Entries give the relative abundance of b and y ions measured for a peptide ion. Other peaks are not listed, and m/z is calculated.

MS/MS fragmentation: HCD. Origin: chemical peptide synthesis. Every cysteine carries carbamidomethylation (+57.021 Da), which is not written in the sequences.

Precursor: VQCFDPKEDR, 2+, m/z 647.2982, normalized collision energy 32
<pre>
175.1190 0.14 y1
228.1343 0.33 b2
290.1459 0.10 y2
322.6718 0.10 y5++
380.1852 0.01 y6++
388.1649 0.12 b3
419.1885 0.04 y3
453.7194 0.01 y7++
533.7347 0.19 y8++
535.2333 0.01 b4
547.2834 0.01 y4
597.7640 0.10 y9++
644.3362 1.00 y5
650.2603 0.04 b5
759.3632 0.14 y6
906.4316 0.17 y7
1004.4506 0.01 b8
1066.4623 0.47 y8
1119.4775 0.01 b9
1194.5208 0.01 y9
</pre>

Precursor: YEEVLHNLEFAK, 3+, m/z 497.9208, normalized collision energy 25
<pre>
147.1128 0.06 y1
183.1128 0.01 y3++
218.1499 0.03 y2
293.1132 0.27 b2
365.2183 0.05 y3
386.1872 0.03 b6++
422.1558 0.04 b3
429.7271 0.12 y7++
443.2087 0.02 b7++
486.2691 0.16 y8++
494.2609 0.03 y4
499.7507 0.01 b8++
521.2242 0.01 b4
535.8033 0.14 y9++
564.2720 0.01 b9++
600.3246 1.00 y10++
607.3450 0.03 y5
634.3083 0.01 b5
637.8062 0.01 b10++
664.8459 0.66 y11++
721.3879 0.11 y6
771.3672 0.01 b6
858.4468 0.07 y7
885.4101 0.01 b7
971.5309 0.04 y8
998.4942 0.01 b8
1070.5994 0.01 y9
1127.5367 0.01 b9
1274.6052 0.01 b10
</pre>

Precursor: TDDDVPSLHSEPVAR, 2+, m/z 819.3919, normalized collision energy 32
<pre>
175.1190 0.05 y1
217.0819 0.14 b2
246.1561 0.01 y2
332.1089 0.11 b3
398.2090 0.09 y7++
442.2773 0.20 y4
447.1358 0.49 b4
454.7511 0.04 y8++
498.2671 0.04 y9++
546.2042 0.08 b5
546.7935 0.65 y10++
571.3198 0.05 y5
596.3276 0.12 y11++
643.2570 0.01 b6
653.8411 0.01 y12++
658.3519 0.23 y6
711.3546 0.04 y13++
768.8681 0.01 y14++
795.4108 0.29 y7
843.3730 0.01 b8
908.4948 0.06 y8
980.4319 0.03 b9
995.5269 0.11 y9
1067.4640 0.01 b10
1092.5796 1.00 y10
1191.6481 0.02 y11
1196.5066 0.02 b11
1306.6750 0.01 y12
1421.7019 0.01 y13
</pre>

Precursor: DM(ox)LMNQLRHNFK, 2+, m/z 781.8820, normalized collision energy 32
<pre>
147.1128 0.33 y1
263.0696 1.00 b2
294.1812 0.28 y2
376.1537 0.58 b3
408.2242 0.34 y3
594.3088 0.23 y9++
635.2950 0.35 b10++
701.3842 0.26 y5
814.4683 0.35 y6
942.5268 0.36 y7
1056.5697 0.48 y8
1187.6102 0.36 y9
1300.6943 0.20 y10
</pre>

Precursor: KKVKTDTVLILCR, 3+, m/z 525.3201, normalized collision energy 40
<pre>
129.1022 1.00 b2++
175.1190 0.59 y1
257.1972 0.08 b2
335.1496 0.22 y2
356.2656 0.11 b3
401.2451 0.06 b7++
448.2337 0.78 y3
450.7793 0.04 b8++
484.3606 0.05 b4
561.3177 1.00 y4
585.4083 0.03 b5
674.4018 1.00 y5
700.4352 0.04 b6
773.4702 0.16 y6
801.4828 0.06 b7
874.5179 0.09 y7
900.5513 0.11 b8
989.5448 0.05 y8
1013.6354 0.04 b9
1090.5925 0.07 y9
</pre>

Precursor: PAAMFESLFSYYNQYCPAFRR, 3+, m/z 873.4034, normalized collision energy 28
<pre>
169.0972 0.63 b2
175.1190 0.05 y1
240.1343 0.94 b3
323.6928 0.01 y5++
371.1747 0.31 b4
518.2432 0.13 b5
606.2905 0.02 y9++
646.3784 0.01 y5
647.2858 0.10 b6
687.8222 0.02 y10++
734.3178 0.04 b7
769.3539 0.05 y11++
812.8699 0.17 y12++
847.4019 0.03 b8
886.4041 0.39 y13++
942.9462 0.22 y14++
986.4622 0.58 y15++
994.4703 0.02 b9
1050.9834 0.66 y16++
1124.5177 1.00 y17++
1190.0378 0.50 y18++
1225.5564 0.74 y19++
1261.0751 0.37 y20++
</pre>

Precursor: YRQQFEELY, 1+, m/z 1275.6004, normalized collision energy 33
<pre>
320.1717 0.29 b2
448.2303 0.29 b3
576.2889 0.12 b4
723.3573 0.09 b5
852.3999 0.49 b6
956.4360 0.04 y7
981.4424 0.77 b7
1094.5265 0.28 b8
1112.5371 1.00 y8
</pre>

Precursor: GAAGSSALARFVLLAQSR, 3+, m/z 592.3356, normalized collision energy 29
<pre>
129.0659 0.16 b2
175.1190 0.06 y1
200.1030 0.13 b3
257.1244 0.04 b4
344.1565 0.03 b5
390.2096 0.05 y3
461.2467 0.16 y4
495.2618 0.03 b11++
544.7960 0.05 b12++
574.3307 0.19 y5
580.8486 0.12 y10++
601.3380 0.03 b13++
637.3906 0.20 y11++
657.8801 0.25 b14++
672.9092 0.21 y12++
687.4148 0.19 y6
716.4252 0.49 y13++
757.4279 0.03 b16++
759.9412 0.37 y14++
788.4519 1.00 y15++
823.9705 0.65 y16++
933.5516 0.03 y8
989.5163 0.02 b11
1088.5847 0.04 b12
</pre>